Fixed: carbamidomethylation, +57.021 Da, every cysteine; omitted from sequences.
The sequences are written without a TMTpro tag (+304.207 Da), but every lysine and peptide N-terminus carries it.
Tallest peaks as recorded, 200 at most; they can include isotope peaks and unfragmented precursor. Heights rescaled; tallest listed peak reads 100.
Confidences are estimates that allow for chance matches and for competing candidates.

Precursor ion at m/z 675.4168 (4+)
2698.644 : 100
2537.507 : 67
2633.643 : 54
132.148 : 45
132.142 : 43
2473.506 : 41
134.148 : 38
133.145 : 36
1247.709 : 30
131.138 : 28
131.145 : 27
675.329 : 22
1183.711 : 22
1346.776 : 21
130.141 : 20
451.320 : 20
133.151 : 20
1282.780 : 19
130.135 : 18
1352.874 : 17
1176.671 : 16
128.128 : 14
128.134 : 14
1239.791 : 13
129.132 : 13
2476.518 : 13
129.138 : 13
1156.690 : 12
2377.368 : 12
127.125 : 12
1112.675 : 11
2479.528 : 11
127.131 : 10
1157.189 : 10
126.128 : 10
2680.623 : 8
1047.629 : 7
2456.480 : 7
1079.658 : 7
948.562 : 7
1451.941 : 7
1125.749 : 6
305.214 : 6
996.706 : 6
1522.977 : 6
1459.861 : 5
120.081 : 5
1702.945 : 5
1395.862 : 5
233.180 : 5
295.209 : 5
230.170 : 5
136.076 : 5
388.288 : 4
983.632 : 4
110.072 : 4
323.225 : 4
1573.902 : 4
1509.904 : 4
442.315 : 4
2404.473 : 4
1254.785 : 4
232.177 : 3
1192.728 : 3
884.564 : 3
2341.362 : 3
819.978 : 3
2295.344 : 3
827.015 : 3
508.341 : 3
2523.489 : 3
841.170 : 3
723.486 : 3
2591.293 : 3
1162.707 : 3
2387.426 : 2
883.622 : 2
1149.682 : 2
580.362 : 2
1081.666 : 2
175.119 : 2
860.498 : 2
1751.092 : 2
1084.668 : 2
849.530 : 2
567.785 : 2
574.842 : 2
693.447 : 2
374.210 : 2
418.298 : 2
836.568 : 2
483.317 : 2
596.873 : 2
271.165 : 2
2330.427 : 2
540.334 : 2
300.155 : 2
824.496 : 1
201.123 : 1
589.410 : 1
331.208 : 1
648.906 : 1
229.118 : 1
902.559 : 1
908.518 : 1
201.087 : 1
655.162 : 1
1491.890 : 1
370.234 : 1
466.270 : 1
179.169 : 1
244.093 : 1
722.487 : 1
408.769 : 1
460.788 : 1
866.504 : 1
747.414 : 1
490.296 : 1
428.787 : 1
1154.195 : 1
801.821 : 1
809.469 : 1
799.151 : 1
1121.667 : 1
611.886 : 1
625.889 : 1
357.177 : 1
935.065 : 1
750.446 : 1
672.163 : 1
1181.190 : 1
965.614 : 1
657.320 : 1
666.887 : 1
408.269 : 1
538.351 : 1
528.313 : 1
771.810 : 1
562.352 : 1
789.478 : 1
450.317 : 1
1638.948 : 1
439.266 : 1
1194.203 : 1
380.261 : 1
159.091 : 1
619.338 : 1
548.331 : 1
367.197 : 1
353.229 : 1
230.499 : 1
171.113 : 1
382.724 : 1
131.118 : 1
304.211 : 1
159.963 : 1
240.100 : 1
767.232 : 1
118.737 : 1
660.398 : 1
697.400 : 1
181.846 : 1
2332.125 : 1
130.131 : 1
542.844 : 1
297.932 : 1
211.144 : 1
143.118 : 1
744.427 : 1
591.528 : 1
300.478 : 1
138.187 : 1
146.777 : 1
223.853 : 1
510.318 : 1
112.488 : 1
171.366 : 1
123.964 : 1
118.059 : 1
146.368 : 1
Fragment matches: 451.320: y1; 883.622: y2; 442.315: y2(2+); 295.209: y2(3+); 996.706: y3; 1125.749: y4; 1239.791: y5; 1352.874: y6; 1451.941: y7; 1522.977: y8; 1751.092: y10; 382.724: b4(2+); 439.266: b5(2+); 948.562: b6; 1047.629: b7; 1176.671: b8; 1247.709: b9; 1346.776: b10; 1459.861: b11; 1573.902: b12; 1702.945: b13; 908.518: b14(2+); 611.886: y5-NH3(2+); 902.559: y11-H2O(2+); 747.414: b4-NH3; 374.210: b4-NH3(2+); 860.498: b5-NH3; 884.564: b6-CH4SO; 466.270: b6-NH3(2+); 983.632: b7-CH4SO; 1112.675: b8-CH4SO; 1183.711: b9-CH4SO; 1282.780: b10-CH4SO; 1395.862: b11-CH4SO; 1509.904: b12-CH4SO; 1638.948: b13-CH4SO; 589.410: a3; 2698.644: parent; 300.155: int AVE; 357.177: int INE; 789.478: int NELK; 305.214: cleaved tag; 126.128: reporter; 127.125: reporter; 127.131: reporter; 128.128: reporter; 128.134: reporter; 129.132: reporter; 129.138: reporter; 130.131: reporter; 130.135: reporter; 130.141: reporter; 131.138: reporter; 131.145: reporter; 132.142: reporter; 132.148: reporter; 133.145: reporter; 133.151: reporter; 134.148: reporter
Best candidate: RGVM(+15.99)LAVEAVINELKK
Estimated probability: 99%
Mods: oxidation on M4
Molecular formula: C102[13C]21H215N25[15N]6O32S
Calculated mass: 2697.6397 Da
Mass error: -0.6 ppm
Share of listed intensity explained: 63%
Cleavages seen: 12 of 15
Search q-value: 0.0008

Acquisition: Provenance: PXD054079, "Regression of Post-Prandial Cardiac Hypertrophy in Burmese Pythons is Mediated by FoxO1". Species of origin: Python bivittatus. Experimental condition: material: heart ventricle tissue; mixed: pooled feeding timepoints (TMT multiplex). The peptides come from proteins digested with trypsin. Analysis was carried out on Q Exactive HF-X. These are deconvoluted peaks, so an ion of higher charge, the precursor included, can appear at its 1+ m/z.